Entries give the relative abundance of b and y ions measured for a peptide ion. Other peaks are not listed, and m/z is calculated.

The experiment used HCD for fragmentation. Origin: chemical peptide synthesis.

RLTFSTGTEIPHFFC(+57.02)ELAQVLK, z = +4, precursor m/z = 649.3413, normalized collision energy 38
147.113   66 <y_1>
260.197   67 <y_2>
270.192   24 <b_2>
303.174   14 <b_5++>
359.265   28 <y_3>
371.240   99 <b_3>
487.324   14 <y_4>
518.309   100 <b_4>
558.361   55 <y_5>
605.341   67 <b_5>
671.445   34 <y_6>
696.361   30 <y_11++>
706.388   34 <b_6>
744.887   95 <y_12++>
763.410   31 <b_7>
944.985   28 <y_16++>
960.518   23 <y_8>
993.500   33 <b_9>
1107.587   62 <y_9>
1254.655   42 <y_10>

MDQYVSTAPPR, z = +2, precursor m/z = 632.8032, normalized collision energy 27
175.119   6 <y_1>
247.075   9 <b_2>
272.172   4 <y_2>
369.224   59 <y_3>
375.133   37 <b_3>
440.262   16 <y_4>
509.769   1 <y_9++>
538.197   20 <b_4>
541.309   18 <y_5>
628.341   100 <y_6>
637.265   10 <b_5>
724.297   1 <b_6>
727.410   61 <y_7>
890.473   44 <y_8>
896.382   3 <b_8>
1018.532   8 <y_9>
1133.559   7 <y_10>

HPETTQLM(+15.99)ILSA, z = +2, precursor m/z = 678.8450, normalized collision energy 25
177.087   13 <y_2>
290.171   8 <y_3>
404.203   13 <b_7++>
477.721   100 <b_8++>
534.263   43 <b_9++>
590.805   17 <b_10++>
634.321   17 <b_11++>
694.315   5 <b_6>
807.400   16 <b_7>
954.435   60 <b_8>
1067.519   51 <b_9>
1180.603   12 <b_10>

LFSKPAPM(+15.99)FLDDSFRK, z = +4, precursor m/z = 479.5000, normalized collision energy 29
147.113   3 <y_1>
261.160   12 <b_2>
269.161   11 <y_4++>
303.214   2 <y_2>
322.692   1 <b_6++>
326.674   10 <y_5++>
371.218   2 <b_7++>
384.188   4 <y_6++>
424.541   9 <y_10+++>
440.730   7 <y_7++>
444.736   3 <b_8++>
450.282   4 <y_3>
476.287   1 <b_4>
480.571   9 <y_12+++>
514.264   8 <y_8++>
518.270   2 <b_9++>
523.269   6 <y_13+++>
537.314   13 <y_4>
552.280   8 <y_14+++>
587.782   3 <y_9++>
590.296   1 <b_15+++>
601.303   28 <y_15+++>
636.308   79 <y_10++>
644.377   3 <b_6>
652.341   15 <y_5>
671.827   9 <y_11++>
720.353   100 <y_12++>
767.368   36 <y_6>
784.401   5 <y_13++>
827.917   5 <y_14++>
880.452   12 <y_7>
888.465   1 <b_8>
1027.521   10 <y_8>
1174.556   1 <y_9>
1271.609   4 <y_10>

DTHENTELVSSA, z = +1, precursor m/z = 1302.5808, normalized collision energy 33
354.141   56 <b_3>
363.187   1 <y_4>
476.271   1 <y_5>
483.183   77 <b_4>
597.226   49 <b_5>
698.274   37 <b_6>
827.317   100 <b_7>
940.401   75 <b_8>
1039.469   34 <b_9>
1086.506   4 <y_10>
1126.501   5 <b_10>
1187.554   1 <y_11>
1213.533   2 <b_11>

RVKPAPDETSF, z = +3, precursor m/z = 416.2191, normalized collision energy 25
166.086   100 <y_1>
253.118   17 <y_2>
256.177   4 <b_2>
276.684   2 <b_5++>
325.211   1 <b_6++>
382.724   12 <b_7++>
384.272   3 <b_3>
447.246   12 <b_8++>
497.769   27 <b_9++>
541.285   36 <b_10++>
552.362   7 <b_5>
764.441   3 <b_7>
893.484   2 <b_8>

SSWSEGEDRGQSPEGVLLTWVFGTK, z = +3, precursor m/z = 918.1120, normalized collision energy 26
147.113   22 <y_1>
175.071   14 <b_2>
305.182   28 <y_3>
361.151   19 <b_3>
448.183   13 <b_4>
452.250   46 <y_4>
551.319   20 <y_5>
610.252   14 <b_11++>
653.768   18 <b_12++>
723.903   65 <y_13++>
737.398   50 <y_6>
766.816   13 <b_14++>
767.419   14 <y_14++>
795.327   32 <b_15++>
838.446   100 <y_7>
844.861   34 <b_16++>
901.403   22 <b_17++>
951.530   95 <y_8>
1064.614   84 <y_9>
1088.555   68 <y_20++>
1153.077   25 <y_21++>
1196.593   72 <y_22++>
1220.704   32 <y_11>
1306.529   59 <b_12>
1349.746   18 <y_12>
1446.799   19 <y_13>

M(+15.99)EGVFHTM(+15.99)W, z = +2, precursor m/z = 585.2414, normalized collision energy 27
205.097   96 <y_1>
277.085   57 <b_2>
334.107   20 <b_3>
352.133   15 <y_2>
409.679   9 <b_7++>
433.175   18 <b_4>
453.180   10 <y_3>
483.196   16 <b_8++>
590.239   17 <y_4>
717.302   11 <b_6>
737.308   49 <y_5>
818.350   13 <b_7>
836.376   18 <y_6>
893.397   100 <y_7>
1022.440   21 <y_8>

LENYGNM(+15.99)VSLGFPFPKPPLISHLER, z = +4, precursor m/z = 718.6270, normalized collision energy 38
175.119   18 <y_1>
243.134   31 <b_2>
277.656   2 <y_4++>
304.162   3 <y_2>
321.172   2 <y_5++>
357.177   12 <b_3>
417.246   5 <y_3>
482.782   21 <y_8++>
520.240   2 <b_4>
531.309   100 <y_9++>
554.305   7 <y_4>
577.262   2 <b_5>
595.356   5 <y_10++>
641.337   18 <y_5>
643.883   10 <y_11++>
691.305   5 <b_6>
717.417   5 <y_12++>
754.421   11 <y_6>
765.943   10 <y_13++>
838.340   4 <b_7>
839.477   2 <y_14++>
867.505   5 <y_7>
867.988   7 <y_15++>
964.557   26 <y_8>
968.046   7 <y_17++>
1017.580   3 <y_18++>
1061.610   90 <y_9>
1189.705   8 <y_10>
1286.758   25 <y_11>
1433.826   4 <y_12>
1530.879   9 <y_13>

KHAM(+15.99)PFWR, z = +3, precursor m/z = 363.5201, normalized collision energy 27
133.584   1 <b_2++>
169.103   2 <b_3++>
175.119   18 <y_1>
242.620   8 <b_4++>
254.637   1 <y_3++>
266.161   6 <b_2>
291.147   3 <b_5++>
303.163   26 <y_4++>
337.198   16 <b_3>
361.198   100 <y_2>
364.681   2 <b_6++>
376.681   1 <y_5++>
480.729   5 <y_7++>
484.234   9 <b_4>
508.267   45 <y_3>
581.286   1 <b_5>
605.319   89 <y_4>
728.355   1 <b_6>
752.355   1 <y_5>
823.392   1 <y_6>

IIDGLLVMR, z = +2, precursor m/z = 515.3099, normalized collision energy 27
175.119   2 <y_1>
227.175   19 <b_2>
306.159   2 <y_2>
342.202   4 <b_3>
399.224   5 <b_4>
405.228   6 <y_3>
458.768   1 <y_8++>
512.308   2 <b_5>
518.312   12 <y_4>
625.392   1 <b_6>
631.396   3 <y_5>
688.417   17 <y_6>
803.444   100 <y_7>
916.528   13 <y_8>

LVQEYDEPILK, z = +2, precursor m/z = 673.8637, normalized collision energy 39
147.113   29 <y_1>
213.160   23 <b_2>
260.197   67 <y_2>
341.218   10 <b_3>
373.281   8 <y_3>
470.334   100 <y_4>
599.376   17 <y_5>
714.403   19 <y_6>
877.467   16 <y_7>
1006.509   10 <y_8>
1134.568   3 <y_9>
1233.636   1 <y_10>